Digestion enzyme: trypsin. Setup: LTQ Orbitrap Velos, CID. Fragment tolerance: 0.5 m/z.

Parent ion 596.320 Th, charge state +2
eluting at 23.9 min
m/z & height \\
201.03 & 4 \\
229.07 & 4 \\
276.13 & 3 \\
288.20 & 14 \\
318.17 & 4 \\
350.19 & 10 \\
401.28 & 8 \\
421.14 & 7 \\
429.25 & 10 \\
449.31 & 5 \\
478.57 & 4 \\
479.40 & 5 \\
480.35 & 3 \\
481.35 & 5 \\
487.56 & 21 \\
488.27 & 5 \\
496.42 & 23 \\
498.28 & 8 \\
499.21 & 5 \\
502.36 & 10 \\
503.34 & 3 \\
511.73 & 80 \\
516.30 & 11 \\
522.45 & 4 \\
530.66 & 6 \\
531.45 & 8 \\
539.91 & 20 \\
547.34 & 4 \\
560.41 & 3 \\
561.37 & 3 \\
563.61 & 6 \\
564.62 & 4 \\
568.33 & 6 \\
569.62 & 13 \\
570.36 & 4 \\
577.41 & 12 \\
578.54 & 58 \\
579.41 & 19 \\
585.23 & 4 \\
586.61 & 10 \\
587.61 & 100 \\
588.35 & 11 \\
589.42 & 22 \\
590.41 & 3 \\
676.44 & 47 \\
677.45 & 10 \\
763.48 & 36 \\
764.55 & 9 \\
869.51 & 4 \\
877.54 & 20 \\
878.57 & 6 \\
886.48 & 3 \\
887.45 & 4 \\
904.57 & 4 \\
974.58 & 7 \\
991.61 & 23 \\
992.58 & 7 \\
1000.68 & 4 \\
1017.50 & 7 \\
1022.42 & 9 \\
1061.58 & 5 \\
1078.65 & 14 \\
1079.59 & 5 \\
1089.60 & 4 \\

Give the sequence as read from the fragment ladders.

A precursor at m/z 596.320 with charge 2+ means a neutral mass of 1190.625 Da.

y series, C-terminal residue first, counted from water plus a proton (19.018):
y2 288.20: +269.18 = a gap (could be L/I + R, in either order)
y4 502.36: +214.16 = a gap (could be D + V, or L/I + T, in either order)
y5 589.42: +87.06 = S
y6 676.44: +87.02 = S
y7 763.48: +87.04 = S
y8 877.54: +114.06 = N
y9 991.61: +114.07 = N
y10 1078.65: +87.04 = S
From the final y ion to the whole peptide (MH+): 112.98 = L/I

b-ion series, N-terminus onward, starting at 1.007 (a proton):
b2 201.03: +200.02 = a gap (could be A + E, or C + P, or L/I + S, or T + V, in either order)
b4 429.25: +228.22 = a gap (could be D + L/I, or E + V, or M + P, or N + N, in either order)
b5 516.30: +87.05 = S
b(n) 904.57: +388.27 = a gap, not read here
b(n) 1017.50: +112.93 = L/I
Whole peptide (MH+, less water) minus the last b ion: 156.12 = R

What the steps support is LSNNSSS[214.16]LR; they leave the rest open. I and L are not distinguished.

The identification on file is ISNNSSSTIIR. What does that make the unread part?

214.16 = TI (calculated 214.132)
The whole peptide comes to 1190.626 Da, against 1190.625 measured.

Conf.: 0.99
What each peak is: 587.61: parent-H2O++, 676.44: y6, 763.48: y7, 496.42: y9++, 991.61: y9, 589.42: y5, 539.91: y10++, 877.54: y8, 1078.65: y10, 288.20: y2, 516.30: b5, 502.36: y4, 429.25: b4, 677.45: y6 iso1, 764.55: y7 iso1, 498.28: b5-H2O, 974.58: y9-NH3, 1017.50: b10, 992.58: y9 iso1, 878.57: y8 iso1, 1079.59: y10 iso1, 488.27: a5, 1061.58: y10-NH3, 887.45: b9-NH3, 585.23: b6-H2O, 201.03: b2, 904.57: b9, 886.48: b9-H2O, 503.34: y4 iso1, 590.41: y5 iso1